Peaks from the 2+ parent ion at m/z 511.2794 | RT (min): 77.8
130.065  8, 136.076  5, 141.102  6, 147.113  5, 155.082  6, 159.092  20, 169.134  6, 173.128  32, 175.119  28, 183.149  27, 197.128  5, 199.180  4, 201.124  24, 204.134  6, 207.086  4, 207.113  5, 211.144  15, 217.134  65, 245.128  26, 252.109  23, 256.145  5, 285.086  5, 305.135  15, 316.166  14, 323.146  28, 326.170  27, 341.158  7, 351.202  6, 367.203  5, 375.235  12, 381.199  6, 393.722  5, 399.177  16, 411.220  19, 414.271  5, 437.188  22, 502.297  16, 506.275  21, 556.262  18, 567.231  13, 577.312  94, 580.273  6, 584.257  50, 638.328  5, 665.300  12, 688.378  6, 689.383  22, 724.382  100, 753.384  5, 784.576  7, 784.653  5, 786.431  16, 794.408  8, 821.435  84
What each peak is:
y1 +R 175.12
y3 +LS 375.24
y4 +M 506.28
y5 +A 577.31
y6 +F 724.38
y7 +P 821.44
y7++ 411.22
b2 +VT 201.12
a2 173.13
int(PF-CO) 217.13
int(PF) 245.13
int(PFA) 316.17
Peptide matches: {"VTPFAMLSR": "confident"}
Molecular formula: C46H76N12O12S; Mass error: +1.6 ppm; Bond coverage: 6 of 8; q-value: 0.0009; From protein: Molybdopterin biosynthesis protein CNX1 (KK1_010312, A0A151TVG4); Position in protein: 518-526; Protein's organism: Cajanus cajan; Measured neutral mass: 1020.544 Da; Stretches of unproven order: V1-T2, L7-S8

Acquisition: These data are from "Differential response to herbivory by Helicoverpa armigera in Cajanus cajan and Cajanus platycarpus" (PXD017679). Sample origin: Cajanus cajan. Leaf proteomes of pod borer susceptible Cajanus cajan and resistant wild relative Cajanus platycarpus are compared after Helicoverpa armigera herbivory. The design likely includes control and herbivore-fed leaves at time points such as 96 h. Conditions of this sample: material: leaf. Enzymatic digestion was performed using trypsin. Acquisition was done on Q Exactive HF.